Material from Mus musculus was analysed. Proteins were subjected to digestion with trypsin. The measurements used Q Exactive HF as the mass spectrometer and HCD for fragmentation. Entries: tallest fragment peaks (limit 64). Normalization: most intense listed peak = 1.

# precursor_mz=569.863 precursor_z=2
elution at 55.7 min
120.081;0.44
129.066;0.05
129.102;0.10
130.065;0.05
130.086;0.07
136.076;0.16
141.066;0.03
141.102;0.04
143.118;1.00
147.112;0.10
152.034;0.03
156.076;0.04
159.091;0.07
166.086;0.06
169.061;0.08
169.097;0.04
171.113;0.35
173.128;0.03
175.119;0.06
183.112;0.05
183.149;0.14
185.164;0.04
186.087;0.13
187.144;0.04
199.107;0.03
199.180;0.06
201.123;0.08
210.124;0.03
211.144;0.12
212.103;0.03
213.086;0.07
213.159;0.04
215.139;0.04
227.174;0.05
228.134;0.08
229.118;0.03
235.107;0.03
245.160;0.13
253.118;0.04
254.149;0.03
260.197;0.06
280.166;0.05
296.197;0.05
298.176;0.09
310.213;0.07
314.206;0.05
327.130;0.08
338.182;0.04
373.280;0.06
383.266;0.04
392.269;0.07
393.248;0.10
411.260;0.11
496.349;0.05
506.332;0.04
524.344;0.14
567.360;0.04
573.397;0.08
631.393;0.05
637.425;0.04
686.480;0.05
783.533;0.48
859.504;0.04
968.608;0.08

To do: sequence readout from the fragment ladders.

A precursor at m/z 569.863 with charge 2+ means a neutral mass of 1137.711 Da.

y series, C-terminal end first, starting from the mass of water plus a proton (19.018):
y1 147.112: +128.094 = K
y2 260.197: +113.085 = L/I
y3 373.280: +113.083 = L/I
y5 573.397: +200.117 = possibly L/I + S, or T + V
y6 686.480: +113.083 = L/I
y7 783.533: +97.053 = P
y9 968.608: +185.075 = possibly A + N, or G + Q
MH+ minus the last y ion: 170.11 = possibly A + V, or G + L/I

b series read N-terminus first; origin at a proton (1.007):
b2 171.113: +170.106 = possibly A + V, or G + L/I
b3 228.134: +57.021 = G

b 228.134 plus y 783.533 differs from the neutral mass plus two protons by 128.06 = Q

That gives [170.106]GQPL[200.117]LLK; these steps do not settle the rest. L is written for L/I.

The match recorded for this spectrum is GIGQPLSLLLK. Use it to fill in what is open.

170.106 Da is GI, whose residues add up to 170.106.
200.117 Da is SL, whose residues add up to 200.116.
Calculated mass 1137.712 Da; observed 1137.711 Da.

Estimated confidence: almost certain, 99%
Marked peaks:
| m/z | ion |
|---|---|
| 129.102 | y1-18 |
| 130.086 | y1-17 |
| 143.118 | a2 |
| 147.112 | y1 |
| 171.113 | b2 |
| 173.128 | int LS-28 |
| 183.112 | int LS-18 |
| 183.149 | int PL-28 |
| 186.087 | int GQ |
| 199.180 | int LL-28 |
| 201.123 | int LS |
| 210.124 | b3-18 |
| 211.144 | int PL |
| 227.174 | int LL |
| 228.134 | b3 |
| 260.197 | y2 |
| 280.166 | int PLS-18 |
| 296.197 | int LSL-18 |
| 298.176 | int PLS |
| 314.206 | int LSL |
| 338.182 | b4-18 |
| 373.280 | y3 |
| 383.266 | y7-18(2+) |
| 392.269 | y7(2+) |
| 411.260 | int PLSL |
| 524.344 | int PLSLL |
| 573.397 | y5 |
| 637.425 | int PLSLLL |
| 686.480 | y6 |
| 783.533 | y7 |
| 968.608 | y9 |